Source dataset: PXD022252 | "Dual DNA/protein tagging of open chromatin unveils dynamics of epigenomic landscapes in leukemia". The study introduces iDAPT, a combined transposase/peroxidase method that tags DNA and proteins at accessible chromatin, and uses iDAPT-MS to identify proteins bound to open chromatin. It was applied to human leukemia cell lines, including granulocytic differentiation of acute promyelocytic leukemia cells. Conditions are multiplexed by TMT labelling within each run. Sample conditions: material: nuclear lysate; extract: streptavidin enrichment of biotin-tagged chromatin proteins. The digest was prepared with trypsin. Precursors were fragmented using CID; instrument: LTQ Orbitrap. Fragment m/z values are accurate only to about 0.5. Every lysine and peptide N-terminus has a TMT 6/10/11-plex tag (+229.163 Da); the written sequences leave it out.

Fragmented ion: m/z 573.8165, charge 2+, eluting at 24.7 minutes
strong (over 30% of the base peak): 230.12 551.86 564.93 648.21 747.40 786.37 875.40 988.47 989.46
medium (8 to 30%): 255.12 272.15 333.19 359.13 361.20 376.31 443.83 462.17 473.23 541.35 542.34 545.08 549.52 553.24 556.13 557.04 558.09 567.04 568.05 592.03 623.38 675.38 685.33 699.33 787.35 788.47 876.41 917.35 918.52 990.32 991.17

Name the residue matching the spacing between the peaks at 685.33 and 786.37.
A residue mass of 101.05, that of threonine (T), matches the observed gap of 101.04.

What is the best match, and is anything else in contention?
MTWVQPR
ID confidence: near certain, 98%

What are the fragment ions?
255.12 [y2-NH3], 272.15 [y2], 333.19 [a1], 361.20 [b1], 462.17 [b2], 564.93 [p-H2O 2+], 648.21 [b3], 685.33 [y5], 747.40 [b4], 786.37 [y6], 787.35 [y6 isotope], 875.40 [b5], 876.41 [b5 isotope]

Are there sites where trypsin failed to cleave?
Zero missed sites.

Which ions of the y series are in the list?
y2, y5 and y6.